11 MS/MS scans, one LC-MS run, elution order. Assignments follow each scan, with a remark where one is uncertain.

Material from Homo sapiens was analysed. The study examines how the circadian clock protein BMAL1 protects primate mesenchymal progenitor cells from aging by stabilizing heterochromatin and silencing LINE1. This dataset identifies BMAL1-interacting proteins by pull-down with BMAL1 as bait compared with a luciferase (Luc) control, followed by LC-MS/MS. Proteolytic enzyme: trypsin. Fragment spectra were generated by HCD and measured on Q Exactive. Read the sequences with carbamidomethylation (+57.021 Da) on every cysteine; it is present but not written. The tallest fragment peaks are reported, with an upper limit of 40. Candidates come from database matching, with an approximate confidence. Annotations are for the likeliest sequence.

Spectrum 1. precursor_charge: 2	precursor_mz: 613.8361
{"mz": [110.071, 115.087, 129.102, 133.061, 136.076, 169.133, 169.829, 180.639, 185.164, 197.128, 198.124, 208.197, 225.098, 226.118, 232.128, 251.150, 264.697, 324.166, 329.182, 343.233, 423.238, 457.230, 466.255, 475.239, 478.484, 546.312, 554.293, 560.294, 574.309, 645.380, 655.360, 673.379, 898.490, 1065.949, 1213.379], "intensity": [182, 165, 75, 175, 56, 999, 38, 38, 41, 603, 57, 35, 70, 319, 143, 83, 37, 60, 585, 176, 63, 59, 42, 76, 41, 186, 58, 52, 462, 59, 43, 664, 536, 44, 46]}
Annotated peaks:
ion	m/z
y1 +N	133.061
y2 +V	232.128
y3 +P	329.182
y5 +PQ	554.293
b2 +LH	251.150
b4 +SH	475.239
b5 +V	574.309
b6 +V	673.379
b8 +PQ	898.490
b4-H2O	457.230
a5	546.312
a6	645.380
int VP-CO	169.133
int VP	197.128
int PQ-CO	198.124
int HS	225.098
int PQ	226.118
int SHV	324.166
int SHVV	423.238
imm H	110.071
Best candidate: LHSHVVPQPVN (confidence 0.99)
Modified residues: none | Matched intensity: 85% | Species: Homo sapiens | Observed mass: 1225.658 Da | Stretches of unproven order: L1-H2, S3-H4, P7-Q8

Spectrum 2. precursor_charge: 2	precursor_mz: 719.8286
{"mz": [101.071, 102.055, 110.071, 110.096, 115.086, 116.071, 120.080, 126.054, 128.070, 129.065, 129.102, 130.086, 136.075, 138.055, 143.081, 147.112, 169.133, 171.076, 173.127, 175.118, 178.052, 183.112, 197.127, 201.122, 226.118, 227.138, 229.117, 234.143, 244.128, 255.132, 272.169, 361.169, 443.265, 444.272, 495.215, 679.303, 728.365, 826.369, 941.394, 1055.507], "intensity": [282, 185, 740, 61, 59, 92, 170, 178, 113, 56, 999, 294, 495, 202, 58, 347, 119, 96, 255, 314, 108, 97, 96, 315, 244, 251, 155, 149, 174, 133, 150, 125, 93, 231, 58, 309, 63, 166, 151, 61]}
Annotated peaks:
ion	m/z
y1 +K	147.112
y2 +S	234.143
y4 +TC	495.215
y6 +PS	679.303
y7 +F	826.369
y8 +D	941.394
b2 +[Delta:H(2)C(2)]-VE	255.132
y1-H2O	129.102
y1-NH3	130.086
a2	227.138
imm E	102.055
imm F	120.080
Best candidate: [Delta:H(2)C(2)]-VEDKDFPSTCSK (confidence 0.85); or anything else (confidence 0.15)
Modified residues: an acetaldehyde adduct on the N-terminus | Matched intensity: 39% | Species: Homo sapiens | Observed mass: 1437.643 Da | Stretches of unproven order: V1-E2, D3-K4, P7-S8, T9-C10

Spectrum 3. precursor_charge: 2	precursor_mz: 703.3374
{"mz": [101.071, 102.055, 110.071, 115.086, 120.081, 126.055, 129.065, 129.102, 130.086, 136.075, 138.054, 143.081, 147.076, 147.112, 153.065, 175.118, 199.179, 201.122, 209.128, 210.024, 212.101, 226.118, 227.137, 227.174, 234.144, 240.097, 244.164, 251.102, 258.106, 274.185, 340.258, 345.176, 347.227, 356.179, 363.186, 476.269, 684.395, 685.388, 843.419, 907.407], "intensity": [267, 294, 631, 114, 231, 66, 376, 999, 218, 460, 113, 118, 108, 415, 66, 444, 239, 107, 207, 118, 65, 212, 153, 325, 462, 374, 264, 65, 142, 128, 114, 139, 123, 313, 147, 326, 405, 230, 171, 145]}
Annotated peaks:
ion	m/z
y1 +K	147.112
y2 +P	244.164
y8	907.407
b2 +[Acetyl]-SQ	258.106
y1-H2O	129.102
y1-NH3	130.086
y2-NH3	227.137
y8-CH4SO	843.419
b2-H2O	240.097
a1	102.055
imm Q	101.071
Best candidate: [Acetyl]-SQQLDSNVTM[Oxidation]PK (confidence 0.40); or VYQTMKYEESK (confidence 0.10); or anything else (confidence 0.50)
Observed mass: 1404.660 Da

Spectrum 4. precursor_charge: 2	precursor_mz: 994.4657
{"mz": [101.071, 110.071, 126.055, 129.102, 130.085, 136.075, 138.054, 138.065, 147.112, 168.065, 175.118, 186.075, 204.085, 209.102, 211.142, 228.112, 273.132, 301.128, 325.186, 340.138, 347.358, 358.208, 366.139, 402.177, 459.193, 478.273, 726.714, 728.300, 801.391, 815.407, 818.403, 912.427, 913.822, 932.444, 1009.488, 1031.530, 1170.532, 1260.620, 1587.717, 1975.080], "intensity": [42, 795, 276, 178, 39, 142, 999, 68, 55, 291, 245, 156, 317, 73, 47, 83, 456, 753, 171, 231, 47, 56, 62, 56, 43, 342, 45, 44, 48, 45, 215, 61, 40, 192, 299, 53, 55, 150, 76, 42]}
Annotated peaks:
ion	m/z
y1 +R	175.118
y4 +GFV	478.273
y7 +PQN[Deamidated]	818.403
y8 +N	932.444
y9 +V	1031.530
y11 +QT	1260.620
b2 +HY	301.128
b3 +T	402.177
b4 +G	459.193
b7 +PGD	728.300
b11	1170.532
y7-NH3	801.391
a2	273.132
imm Q	101.071
imm H	110.071
imm Y	136.075
Best candidate: HYTGPGDQTVNPQN[Deamidated]GFVR (confidence 0.98)
Modified residues: deamidation on N14 | Matched intensity: 49% | Species: Homo sapiens | Observed mass: 1986.917 Da | Stretches of unproven order: H1-Y2, P5-D7, Q8-T9, P12-N14, G15-V17

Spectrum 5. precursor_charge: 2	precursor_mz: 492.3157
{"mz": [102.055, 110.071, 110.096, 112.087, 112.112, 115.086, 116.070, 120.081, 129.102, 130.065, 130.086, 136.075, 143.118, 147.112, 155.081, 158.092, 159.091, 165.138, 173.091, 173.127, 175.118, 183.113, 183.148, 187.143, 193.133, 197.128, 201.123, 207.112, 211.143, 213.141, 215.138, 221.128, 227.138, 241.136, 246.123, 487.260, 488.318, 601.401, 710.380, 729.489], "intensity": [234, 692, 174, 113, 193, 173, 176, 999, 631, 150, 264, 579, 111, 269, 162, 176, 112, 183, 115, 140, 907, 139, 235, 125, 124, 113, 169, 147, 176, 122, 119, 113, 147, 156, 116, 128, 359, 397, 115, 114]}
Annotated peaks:
ion	m/z
y1 +R	175.118
y4 +TVL	488.318
y5 +L	601.401
y6 +K	729.489
y1-NH3	158.092
a1	112.112
a2	227.138
imm R-NH3	112.087
Best candidate: [Delta:H(2)C(2)]-LDKLTVLR (confidence 0.90)
Modified residues: an acetaldehyde adduct on the N-terminus | Matched intensity: 25% | Observed mass: 982.617 Da | Stretches of unproven order: L1-D2, T5-L7

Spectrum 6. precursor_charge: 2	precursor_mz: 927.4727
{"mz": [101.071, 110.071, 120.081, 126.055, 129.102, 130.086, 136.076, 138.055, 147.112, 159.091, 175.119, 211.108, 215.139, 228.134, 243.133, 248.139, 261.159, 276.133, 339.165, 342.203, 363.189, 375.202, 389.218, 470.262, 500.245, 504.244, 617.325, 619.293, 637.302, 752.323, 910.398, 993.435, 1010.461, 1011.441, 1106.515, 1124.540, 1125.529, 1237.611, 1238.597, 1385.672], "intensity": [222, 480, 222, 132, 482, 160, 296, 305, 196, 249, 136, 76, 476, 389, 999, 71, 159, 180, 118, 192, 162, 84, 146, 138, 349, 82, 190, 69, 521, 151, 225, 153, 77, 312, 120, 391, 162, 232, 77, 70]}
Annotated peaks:
ion	m/z
y1 +K	147.112
y3 +SE	363.189
y4 +H	500.245
y5 +H	637.302
y6 +N[Deamidated]	752.323
y8 +GT	910.398
y9 +T	1011.441
y10 +I	1124.540
y11 +I	1237.611
b2 +LE	243.133
b3 +V	342.203
b4 +Q	470.262
b5 +F	617.325
y1-H2O	129.102
y1-NH3	130.086
y5-H2O	619.293
y9-H2O	993.435
y10-H2O	1106.515
a2	215.139
int VQ	228.134
int QF-CO	248.139
int FI	261.159
int QF	276.133
int VQF	375.202
int QFI	389.218
int EVQF	504.244
imm Q	101.071
imm H	110.071
imm F	120.081
Best candidate: LEVQFIITGTN[Deamidated]HHSEK (confidence 0.99)
Modified residues: deamidation on N11 | Matched intensity: 82% | Species: Homo sapiens | Observed mass: 1852.931 Da | Stretches of unproven order: L1-E2, G9-T10, S14-E15

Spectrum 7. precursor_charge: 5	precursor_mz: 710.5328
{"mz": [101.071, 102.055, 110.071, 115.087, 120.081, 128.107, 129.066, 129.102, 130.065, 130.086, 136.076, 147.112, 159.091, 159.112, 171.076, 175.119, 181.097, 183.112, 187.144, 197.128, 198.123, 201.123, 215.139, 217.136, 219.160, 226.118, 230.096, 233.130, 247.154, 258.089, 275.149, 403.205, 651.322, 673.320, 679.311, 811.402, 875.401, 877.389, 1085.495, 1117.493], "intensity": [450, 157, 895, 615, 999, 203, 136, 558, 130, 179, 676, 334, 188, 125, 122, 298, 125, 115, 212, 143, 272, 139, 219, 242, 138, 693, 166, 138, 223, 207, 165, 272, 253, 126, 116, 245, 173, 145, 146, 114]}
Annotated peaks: no assignments
Best candidate: no confident match
Observed mass: 3547.628 Da

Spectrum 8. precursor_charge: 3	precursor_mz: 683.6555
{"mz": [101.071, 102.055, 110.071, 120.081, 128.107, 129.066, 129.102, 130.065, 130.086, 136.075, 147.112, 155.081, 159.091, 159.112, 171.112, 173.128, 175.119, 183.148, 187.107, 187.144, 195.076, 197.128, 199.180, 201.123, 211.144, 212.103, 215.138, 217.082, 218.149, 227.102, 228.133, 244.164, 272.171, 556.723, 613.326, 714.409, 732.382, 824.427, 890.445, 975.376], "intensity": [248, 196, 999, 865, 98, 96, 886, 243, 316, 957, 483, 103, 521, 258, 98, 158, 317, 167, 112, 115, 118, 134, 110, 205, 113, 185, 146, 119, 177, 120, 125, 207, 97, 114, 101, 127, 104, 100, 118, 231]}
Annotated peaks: no assignments
Best candidate: unidentified
Observed mass: 2047.945 Da

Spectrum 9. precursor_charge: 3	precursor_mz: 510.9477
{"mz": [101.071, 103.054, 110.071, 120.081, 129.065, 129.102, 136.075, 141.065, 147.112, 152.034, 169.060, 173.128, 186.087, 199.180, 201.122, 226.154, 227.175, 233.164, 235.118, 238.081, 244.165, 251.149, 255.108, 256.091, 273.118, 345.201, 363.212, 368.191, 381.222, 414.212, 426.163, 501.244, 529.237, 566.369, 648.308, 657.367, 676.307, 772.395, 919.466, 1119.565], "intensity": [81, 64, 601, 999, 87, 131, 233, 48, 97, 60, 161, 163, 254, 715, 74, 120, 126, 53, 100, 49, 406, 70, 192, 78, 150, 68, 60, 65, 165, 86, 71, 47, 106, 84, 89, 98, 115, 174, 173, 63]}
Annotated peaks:
ion	m/z
y1 +K	147.112
y2 +P	244.165
y3 +H	381.222
y5 +YL	657.367
y6 +D	772.395
y7 +F	919.466
y9 +SL	1119.565
b2 +LI	227.175
y1-H2O	129.102
y2-H2O	226.154
y3-H2O	363.212
a2	199.180
int SL-CO	173.128
int GQ	186.087
int SL	201.122
int HP	235.118
int LH	251.149
int GQS-H2O	255.108
int GQS	273.118
int YLH	414.212
int FDY	426.163
int DYLH	529.237
imm Q	101.071
imm H	110.071
imm F	120.081
imm Y	136.075
Best candidate: LIGQSLFDYLHPK (confidence 0.99)
Modified residues: none | Matched intensity: 84% | Species: Homo sapiens | Observed mass: 1529.821 Da | Stretches of unproven order: G3-Q4, S5-L6, Y9-L10

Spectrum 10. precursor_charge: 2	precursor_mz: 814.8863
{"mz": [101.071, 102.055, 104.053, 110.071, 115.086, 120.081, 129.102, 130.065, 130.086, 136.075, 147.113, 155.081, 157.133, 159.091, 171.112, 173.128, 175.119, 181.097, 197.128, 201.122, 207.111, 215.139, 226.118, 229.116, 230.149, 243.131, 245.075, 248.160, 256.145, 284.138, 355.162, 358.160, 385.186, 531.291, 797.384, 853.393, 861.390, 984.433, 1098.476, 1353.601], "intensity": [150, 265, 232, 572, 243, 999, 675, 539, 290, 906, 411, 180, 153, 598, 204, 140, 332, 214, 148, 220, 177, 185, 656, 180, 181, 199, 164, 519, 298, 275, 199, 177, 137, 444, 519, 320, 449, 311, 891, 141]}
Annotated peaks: no assignments
Best candidate: unidentified
Observed mass: 1627.758 Da

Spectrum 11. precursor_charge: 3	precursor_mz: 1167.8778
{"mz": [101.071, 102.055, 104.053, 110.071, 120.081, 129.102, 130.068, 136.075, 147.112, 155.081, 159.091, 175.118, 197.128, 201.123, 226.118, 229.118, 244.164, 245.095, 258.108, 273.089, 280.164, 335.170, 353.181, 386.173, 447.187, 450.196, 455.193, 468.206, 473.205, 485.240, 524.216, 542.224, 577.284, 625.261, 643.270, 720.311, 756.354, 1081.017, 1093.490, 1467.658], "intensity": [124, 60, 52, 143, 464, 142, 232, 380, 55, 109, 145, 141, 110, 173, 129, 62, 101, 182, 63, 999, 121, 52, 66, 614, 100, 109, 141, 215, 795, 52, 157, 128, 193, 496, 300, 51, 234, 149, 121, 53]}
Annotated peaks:
ion	m/z
y1 +K	147.112
y4 +CNR	577.284
y10	1093.490
y14	1467.658
y21++	1081.017
b2 +[Delta:H(2)C(2)]-MD	273.089
b3 +I	386.173
b4 +S	473.205
y1-H2O	129.102
b4-H2O	455.193
b5-H2O	542.224
b6-H2O	643.270
b7-H2O	756.354
a1	130.068
a2	245.095
int PG	155.081
int IS	201.123
int DI	229.118
int PGPT	353.181
int PGPTD	468.206
imm M	104.053
imm F	120.081
Best candidate: [Delta:H(2)C(2)]-MDISSTISDFMSPGPTDLLSSSLGTSGVDCNRK (confidence 0.40); or anything else (confidence 0.60)
Observed mass: 3500.612 Da